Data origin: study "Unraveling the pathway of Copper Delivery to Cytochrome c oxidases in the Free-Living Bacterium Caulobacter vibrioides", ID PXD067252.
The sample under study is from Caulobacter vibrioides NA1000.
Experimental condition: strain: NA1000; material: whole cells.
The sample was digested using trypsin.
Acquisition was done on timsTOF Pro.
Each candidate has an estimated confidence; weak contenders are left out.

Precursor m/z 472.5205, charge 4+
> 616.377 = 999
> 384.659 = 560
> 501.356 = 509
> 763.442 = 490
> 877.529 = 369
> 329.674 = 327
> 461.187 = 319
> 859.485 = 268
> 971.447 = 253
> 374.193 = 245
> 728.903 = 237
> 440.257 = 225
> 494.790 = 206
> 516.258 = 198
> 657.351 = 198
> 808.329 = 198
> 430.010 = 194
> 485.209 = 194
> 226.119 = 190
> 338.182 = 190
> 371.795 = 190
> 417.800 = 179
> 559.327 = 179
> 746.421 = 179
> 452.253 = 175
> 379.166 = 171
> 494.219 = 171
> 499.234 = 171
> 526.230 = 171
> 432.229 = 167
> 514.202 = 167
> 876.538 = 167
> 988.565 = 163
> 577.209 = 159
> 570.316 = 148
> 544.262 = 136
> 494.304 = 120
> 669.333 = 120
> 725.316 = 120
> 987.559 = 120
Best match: IGDKQNLLEIFDVVKR (highly likely)
Precursor error: -5.1 ppm
Share of listed intensity explained: 30%
Backbone bonds with an ion: 4 of 15
Protein: Lon protease (lon, B8GX12)
Observed mass: 1886.053 Da
Residues whose order the peaks leave open: I1-E9, V13-R16
Peak identities: 501.36 [y4], 616.38 [y5], 763.44 [y6], 876.54 [y7], 746.42 [y6-17], 987.56 [y8-18], 988.57 [y8-17], 728.90 [y12-17^2]